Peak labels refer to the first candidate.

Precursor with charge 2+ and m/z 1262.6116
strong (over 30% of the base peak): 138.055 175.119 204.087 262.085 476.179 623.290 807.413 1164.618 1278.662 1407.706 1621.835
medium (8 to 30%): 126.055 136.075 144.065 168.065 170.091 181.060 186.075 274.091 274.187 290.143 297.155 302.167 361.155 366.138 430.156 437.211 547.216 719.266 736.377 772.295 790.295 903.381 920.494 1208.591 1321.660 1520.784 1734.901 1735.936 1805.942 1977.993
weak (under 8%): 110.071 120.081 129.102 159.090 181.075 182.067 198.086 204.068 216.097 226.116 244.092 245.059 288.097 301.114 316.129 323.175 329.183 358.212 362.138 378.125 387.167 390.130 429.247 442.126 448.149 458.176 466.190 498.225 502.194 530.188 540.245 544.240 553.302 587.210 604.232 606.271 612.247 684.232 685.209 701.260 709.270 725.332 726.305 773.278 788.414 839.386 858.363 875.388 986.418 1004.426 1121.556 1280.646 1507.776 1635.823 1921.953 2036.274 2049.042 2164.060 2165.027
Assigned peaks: 120.081 = F immonium; 159.090 = W immonium; 175.119 = y1; 198.086 = b2-CH4SO; 216.097 = EN-CO internal; 244.092 = EN internal; 245.059 = b2-NH3; 262.085 = b2; 290.143 = y2; 297.155 = b3-CH4SO; 358.212 = PFL internal; 361.155 = b3; 362.138 = M[+15.9949]VD internal; 429.247 = PFLA internal; 437.211 = y3; 458.176 = b4-H2O; 476.179 = b4; 530.188 = b5-NH3; 547.216 = b5; 587.210 = b6-NH3; 604.232 = b6; 606.271 = y4-NH3; 623.290 = y4; 701.260 = b7-H2O; 719.266 = b7; 726.305 = b8-CH4SO; 736.377 = y5; 772.295 = b8-H2O; 773.278 = b8-NH3; 790.295 = b8; 807.413 = y6; 839.386 = b9-CH4SO; 875.388 = a9; 903.381 = b9; 920.494 = y7; 986.418 = b10-H2O; 1004.426 = b10; 1164.618 = y9; 1278.662 = y10; 1407.706 = y11; 1520.784 = y12; 1621.835 = y13; 1734.901 = y14; 1805.942 = y15; 1977.993 = y17; 2049.042 = y18; 2164.060 = y19
Best candidate: NM[+15.9949]VDAGDAITIENPFLAIWFDR
Match confidence: 0.99
Alternative assignments: none
Mods: oxidation on M2
Calculated mass: 2523.2104 Da
Precursor mass error: -0.7 ppm
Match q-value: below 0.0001
Protein's organism: Mus musculus
Neutral mass: 2523.209 Da
Order not shown by the fragments: N1-M2, P14-F15
Apparently also in the isolation window: YGVQLSQIQSVISGFEAQLSDVR/2 at m/z 1262.66, with 274.187 = y2; 1121.556 = y10; 1208.591 = y11; 1507.776 = y14; 1635.823 = y15

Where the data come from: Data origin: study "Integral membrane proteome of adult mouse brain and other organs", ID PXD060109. The analysed material came from Mus musculus. Recorded for this sample: genotype: wild type; material: intestine; extract: integral membrane fraction (carbonate-extracted); time: adult. Digested with trypsin.